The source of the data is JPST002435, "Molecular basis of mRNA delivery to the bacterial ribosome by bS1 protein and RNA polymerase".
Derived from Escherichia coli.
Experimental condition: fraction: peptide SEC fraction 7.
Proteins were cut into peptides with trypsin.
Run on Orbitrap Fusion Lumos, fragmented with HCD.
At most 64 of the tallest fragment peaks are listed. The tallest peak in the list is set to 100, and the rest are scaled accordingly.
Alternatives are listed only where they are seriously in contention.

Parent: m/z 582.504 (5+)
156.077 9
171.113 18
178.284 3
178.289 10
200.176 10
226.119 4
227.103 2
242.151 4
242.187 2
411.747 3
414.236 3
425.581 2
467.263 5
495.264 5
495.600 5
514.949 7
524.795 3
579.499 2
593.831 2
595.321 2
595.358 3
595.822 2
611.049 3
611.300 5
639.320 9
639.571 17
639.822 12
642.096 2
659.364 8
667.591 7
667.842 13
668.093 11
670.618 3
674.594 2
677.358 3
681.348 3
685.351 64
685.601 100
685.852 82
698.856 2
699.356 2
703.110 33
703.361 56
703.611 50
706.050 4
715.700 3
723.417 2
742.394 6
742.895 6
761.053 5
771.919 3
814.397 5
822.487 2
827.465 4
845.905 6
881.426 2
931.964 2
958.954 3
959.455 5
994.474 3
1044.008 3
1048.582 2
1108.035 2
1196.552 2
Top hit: VAALLC[+57.0215]HDTFTHPQPTAPEVQKPTLH
Confidence: strong, 90%
Modified residues: carbamidomethylation on C6
Elemental formula: C130H202N36O38S
Calculated mass: 2907.4701 Da
Matched intensity: 12%
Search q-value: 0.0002
From protein: UPF0149 protein YgfB (ygfB, P0A8C6)
Protein positions: 167-192
Explained peaks: 156.077: y1 +H | 467.263: y4 +PTL | 595.358: y5 +K | 723.417: y6 +Q | 822.487: y7 +V | 411.747: y7 2+ | 1048.582: y9 +PE | 524.795: y9 2+ | 659.364: y12 2+ +PTA | 771.919: y14 2+ +PQ | 514.949: y14 3+ | 761.053: y20 3+ | 814.397: y21 3+ +C[+57.0215] | 171.113: b2 +VA | 242.151: b3 +A | 1044.008: b19 2+